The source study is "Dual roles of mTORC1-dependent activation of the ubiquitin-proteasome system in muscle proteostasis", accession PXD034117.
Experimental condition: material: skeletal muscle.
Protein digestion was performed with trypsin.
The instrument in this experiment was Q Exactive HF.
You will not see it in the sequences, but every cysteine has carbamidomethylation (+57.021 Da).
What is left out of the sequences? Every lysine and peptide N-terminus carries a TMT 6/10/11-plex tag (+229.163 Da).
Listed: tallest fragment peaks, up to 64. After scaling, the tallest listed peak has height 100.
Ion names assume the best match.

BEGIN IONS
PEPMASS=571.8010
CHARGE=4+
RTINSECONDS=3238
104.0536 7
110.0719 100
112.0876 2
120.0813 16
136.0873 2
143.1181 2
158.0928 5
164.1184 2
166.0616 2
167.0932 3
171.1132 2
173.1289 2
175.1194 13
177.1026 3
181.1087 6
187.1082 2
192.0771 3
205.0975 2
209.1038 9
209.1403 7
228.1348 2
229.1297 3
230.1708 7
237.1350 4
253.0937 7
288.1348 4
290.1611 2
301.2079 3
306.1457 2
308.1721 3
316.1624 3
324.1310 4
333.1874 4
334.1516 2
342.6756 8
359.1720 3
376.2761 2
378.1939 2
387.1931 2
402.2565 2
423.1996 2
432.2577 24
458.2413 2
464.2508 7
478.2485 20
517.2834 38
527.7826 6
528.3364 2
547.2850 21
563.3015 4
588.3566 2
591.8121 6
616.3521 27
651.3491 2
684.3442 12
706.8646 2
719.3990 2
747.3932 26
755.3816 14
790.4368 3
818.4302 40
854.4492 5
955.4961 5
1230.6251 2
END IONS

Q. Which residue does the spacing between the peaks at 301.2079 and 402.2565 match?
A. Observed difference: 101.0486. Matching residue: threonine (T). Residue mass: 101.0477.

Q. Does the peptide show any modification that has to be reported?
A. No modifications to list.

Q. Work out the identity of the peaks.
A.
mz,ion
104.05,Imm-M
110.07,Imm-H
112.09,Imm-R-NH3
120.08,Imm-F
143.12,VA-CO internal
158.09,y1-NH3
171.11,VA internal
175.12,y1
177.10,GF-CO internal
181.11,AH-CO internal
187.11,VS internal
205.10,GF internal
209.10,AH internal
209.14,HV-CO internal
228.13,VAG internal
229.13,y2-NH3
230.17,cleaved tag
237.14,HV internal
253.09,HD internal
288.13,GFT-H2O internal
301.21,b1
306.15,GFT internal
308.17,AHV internal
316.16,y3-NH3
324.13,AHD internal
333.19,y3
342.68,y6^2
378.19,y7^2
402.26,b2
423.20,VAHD internal
432.26,y4
478.25,b7^2
517.28,b3
527.78,b8^2
547.29,y5
563.30,b9^2
588.36,a4
591.81,b10^2
616.35,b4
684.34,y6
706.86,b12-H2O^2
719.40,a5
747.39,b5
755.38,y7
790.44,a6
818.43,b6
854.45,y8
955.50,b7
1230.63,y12

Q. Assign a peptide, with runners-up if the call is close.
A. ATDVMAHVAGFTVAHDVSAR, 99%

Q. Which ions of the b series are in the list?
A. b1, b2, b3, b4, b5, b6, b7, b8, b9 and b10.